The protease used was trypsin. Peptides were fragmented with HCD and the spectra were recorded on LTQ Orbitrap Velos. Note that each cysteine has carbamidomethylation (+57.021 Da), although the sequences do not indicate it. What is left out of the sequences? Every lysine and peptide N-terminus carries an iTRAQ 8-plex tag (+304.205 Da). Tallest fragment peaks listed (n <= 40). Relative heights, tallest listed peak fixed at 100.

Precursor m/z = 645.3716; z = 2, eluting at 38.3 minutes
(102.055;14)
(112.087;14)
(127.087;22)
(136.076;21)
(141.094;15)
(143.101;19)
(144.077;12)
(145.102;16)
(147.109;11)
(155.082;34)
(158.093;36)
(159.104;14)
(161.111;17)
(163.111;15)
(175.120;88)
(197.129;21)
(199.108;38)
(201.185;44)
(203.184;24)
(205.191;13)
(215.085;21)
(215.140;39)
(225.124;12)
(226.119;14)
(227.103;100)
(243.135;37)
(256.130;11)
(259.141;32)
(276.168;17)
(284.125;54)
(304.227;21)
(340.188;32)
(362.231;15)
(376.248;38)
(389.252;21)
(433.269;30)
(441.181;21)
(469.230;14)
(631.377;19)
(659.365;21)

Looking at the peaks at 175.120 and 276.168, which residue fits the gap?
A residue mass of 101.048, that of threonine (T), matches the observed gap of 101.048.

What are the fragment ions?
y1 +R (175.120), y2 +T (276.168), y3 +L (389.252), y5 +LE (631.377), b1 +A (376.248), b2 +G (433.269), b4 +PE (659.365), y1-NH3 (158.093), y2-NH3 (259.141), int(GPE) (284.125), int(PEL) (340.188), int(PELE) (469.230), imm(E) (102.055), imm(R-NH3) (112.087)

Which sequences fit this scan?
AGPELELTR (confidence 99%)

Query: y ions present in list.
y1, y2, y3 and y5.

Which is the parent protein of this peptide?
Conserved oligomeric Golgi complex subunit 7 (Cog7, Q3T1G7, Rattus norvegicus), residues 305 to 313.